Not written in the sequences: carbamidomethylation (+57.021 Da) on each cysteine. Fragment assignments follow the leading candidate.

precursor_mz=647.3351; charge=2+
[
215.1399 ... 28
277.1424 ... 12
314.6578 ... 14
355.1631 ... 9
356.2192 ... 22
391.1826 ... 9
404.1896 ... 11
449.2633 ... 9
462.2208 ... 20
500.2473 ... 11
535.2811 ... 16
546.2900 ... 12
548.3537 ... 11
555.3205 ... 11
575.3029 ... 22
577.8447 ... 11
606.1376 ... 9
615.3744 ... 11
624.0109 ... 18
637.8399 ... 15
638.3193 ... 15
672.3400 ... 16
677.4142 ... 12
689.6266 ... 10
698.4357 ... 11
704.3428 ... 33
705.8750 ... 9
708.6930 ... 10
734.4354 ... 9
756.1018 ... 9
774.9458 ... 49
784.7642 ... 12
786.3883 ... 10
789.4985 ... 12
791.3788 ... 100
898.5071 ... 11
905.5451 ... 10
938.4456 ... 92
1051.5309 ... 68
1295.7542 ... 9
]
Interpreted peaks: y3 at 391.1826, y4 at 462.2208, y5 at 575.3029, y6 at 704.3428, y7 at 791.3788, y8 at 938.4456, y9 at 1051.5309, b3 at 356.2192, a2 at 215.1399
Peptide: LELFSELAEDK, 99%
Chemical formula: C58H92N12O21 | Calculated mass: 1292.6500 Da | Precursor mass error: +4.4 ppm | Matched intensity: 50% | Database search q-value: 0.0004 | Protein match: Heat shock protein HSP 90-beta (Hsp90ab1, P11499) | Neutral mass: 1292.656 Da

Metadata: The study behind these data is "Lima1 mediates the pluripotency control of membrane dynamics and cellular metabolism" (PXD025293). Species of origin: Mus musculus. The study examines the role of Lima1 in mouse embryos and pluripotent stem cells, including its control by the naive pluripotency circuit and its function in membrane blebbing and mitochondrial energetics. This proteomics dataset identifies potential Lima1 interactors by proximity-dependent biotinylation followed by enrichment of biotinylated peptides. Sample details: treatment: proximity-dependent biotinylation of Lima1 interactors; extract: anti-biotin antibody enrichment of biotinylated peptides. The protease here was trypsin. MS/MS acquired on timsTOF Pro. The software merged each recognised isotope cluster into one peak at charge 1.